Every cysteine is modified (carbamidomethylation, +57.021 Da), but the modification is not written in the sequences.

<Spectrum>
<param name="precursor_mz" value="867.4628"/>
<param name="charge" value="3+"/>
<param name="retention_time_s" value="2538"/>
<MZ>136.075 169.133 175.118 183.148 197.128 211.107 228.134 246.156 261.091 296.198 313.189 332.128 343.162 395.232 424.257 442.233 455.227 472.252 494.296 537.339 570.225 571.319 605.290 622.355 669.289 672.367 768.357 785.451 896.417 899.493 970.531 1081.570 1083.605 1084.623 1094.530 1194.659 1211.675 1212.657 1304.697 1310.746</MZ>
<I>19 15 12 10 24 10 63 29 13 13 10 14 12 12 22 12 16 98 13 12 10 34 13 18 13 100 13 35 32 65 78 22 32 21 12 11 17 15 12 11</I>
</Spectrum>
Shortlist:
- VQVDYYGAPTPVVQLANITVPEAR, 0.99
Elemental formula: C118H186N30O36 | Monoisotopic mass: 2599.3646 Da | Measured neutral mass: 2599.367 Da
Assignments: Imm-Y 136.075; internal-PV-CO 169.133; y1 175.118; internal-PV 197.128; b2-NH3 211.107; b2 228.134; y2 246.156; internal-PVV 296.198; internal-QLA 313.189; internal-QVD 343.162; internal-PTPV 395.232; internal-PVVQ 424.257; b4 442.233; y4-NH3 455.227; y4 472.252; internal-PTPVV 494.296; internal-PVVQL 537.339; y5 571.319; b5 605.290; internal-PTPVVQ 622.355; y6 672.367; b6 768.357; y7 785.451; b8 896.417; y8 899.493; y9 970.531; y10 1083.605; y11-NH3 1194.659; y11 1211.675; y12 1310.746

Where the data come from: Protease used: trypsin. The fragmentation method was HCD, and the measurements were made on Q Exactive HF.